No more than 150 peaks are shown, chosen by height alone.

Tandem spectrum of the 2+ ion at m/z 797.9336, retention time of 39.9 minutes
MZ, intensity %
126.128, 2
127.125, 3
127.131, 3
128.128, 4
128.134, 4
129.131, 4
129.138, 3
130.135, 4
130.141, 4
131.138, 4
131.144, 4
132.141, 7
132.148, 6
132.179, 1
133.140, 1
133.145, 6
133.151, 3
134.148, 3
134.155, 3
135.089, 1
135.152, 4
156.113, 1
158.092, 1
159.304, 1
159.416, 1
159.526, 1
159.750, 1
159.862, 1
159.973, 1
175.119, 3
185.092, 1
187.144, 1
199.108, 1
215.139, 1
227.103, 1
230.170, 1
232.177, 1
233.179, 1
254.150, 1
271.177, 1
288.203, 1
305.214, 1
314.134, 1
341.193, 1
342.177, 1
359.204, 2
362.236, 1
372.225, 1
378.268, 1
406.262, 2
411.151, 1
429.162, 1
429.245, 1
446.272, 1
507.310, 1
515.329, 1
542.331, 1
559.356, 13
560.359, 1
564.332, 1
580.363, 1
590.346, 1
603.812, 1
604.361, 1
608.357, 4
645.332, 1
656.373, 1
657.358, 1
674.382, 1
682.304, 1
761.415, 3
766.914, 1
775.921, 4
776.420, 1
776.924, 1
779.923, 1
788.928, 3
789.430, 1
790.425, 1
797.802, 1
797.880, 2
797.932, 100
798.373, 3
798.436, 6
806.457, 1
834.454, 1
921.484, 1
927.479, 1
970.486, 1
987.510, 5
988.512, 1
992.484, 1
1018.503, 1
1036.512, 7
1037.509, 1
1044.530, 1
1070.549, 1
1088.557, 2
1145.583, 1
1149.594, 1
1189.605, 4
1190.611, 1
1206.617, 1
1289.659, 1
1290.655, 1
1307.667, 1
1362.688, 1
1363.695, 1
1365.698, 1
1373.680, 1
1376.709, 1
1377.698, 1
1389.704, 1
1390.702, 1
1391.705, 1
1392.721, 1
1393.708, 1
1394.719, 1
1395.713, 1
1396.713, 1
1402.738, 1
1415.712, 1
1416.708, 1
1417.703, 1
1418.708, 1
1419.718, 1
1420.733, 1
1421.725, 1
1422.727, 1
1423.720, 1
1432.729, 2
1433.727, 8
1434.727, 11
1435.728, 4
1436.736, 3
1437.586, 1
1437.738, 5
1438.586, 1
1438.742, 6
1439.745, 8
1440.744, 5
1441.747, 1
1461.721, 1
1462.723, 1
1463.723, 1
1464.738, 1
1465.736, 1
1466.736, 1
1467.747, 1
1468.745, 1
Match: (tmtpro)-TTTPESDLGTLR [very high]
Mods: a TMTpro tag on the N-terminus | Formula: C61[13C]7H116N16[15N]2O25 | Monoisotopic mass: 1593.8535 Da | Precursor mass error: -0.5 ppm | Matched intensity: 72% | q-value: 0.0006 | Taxon: Mus musculus | Neutral mass: 1593.853 Da | Residues whose order the peaks leave open: P4-E5
Assigned peaks:
ion	m/z
parent++	797.93
y5	559.36
b7	1036.51
reporter	132.14
reporter	133.15
parent++ iso1	798.44
reporter	132.15
y9	987.51
reporter	129.13
b3	608.36
reporter	130.14
reporter	131.14
reporter	131.14
reporter	128.13
reporter	130.14
reporter	128.13
y11	1189.61
reporter	135.15
reporter	127.13
reporter	127.13
parent-H2O++	788.93
reporter	134.16
y1	175.12
reporter	134.15
reporter	129.14
reporter	133.15
y7	761.42
b1	406.26
reporter	126.13
y10	1088.56
b2	507.31
b5	834.45
b8	1149.59
int PESD	429.16
b3-H2O	590.35
y5 iso1	560.36
y1-NH3	158.09
tag ion	305.21
y2-NH3	271.18
y2	288.20
y4	446.27
a3	580.36
b10	1307.67
b9	1206.62
y5-NH3	542.33
int PE	227.10
b10-H2O	1289.66
b7 iso1	1037.51
y4-NH3	429.25
y9 iso1	988.51
y9-NH3	970.49
int TL-CO	187.14
b7-H2O	1018.50
b6	921.48
a1	378.27
b11-H2O	1402.74
y3-NH3	372.23
y6-NH3	657.36
y6	674.38
y11 iso1	1190.61
parent-H2O++ iso1	789.43
int TL	215.14
y6-H2O	656.37
int TP	199.11
a5	806.46
int PES	314.13
reporter	133.14
y10-H2O	1070.55

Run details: Biological source: Mus musculus. Proteolysis was carried out with trypsin. Note that fragmentation was by HCD.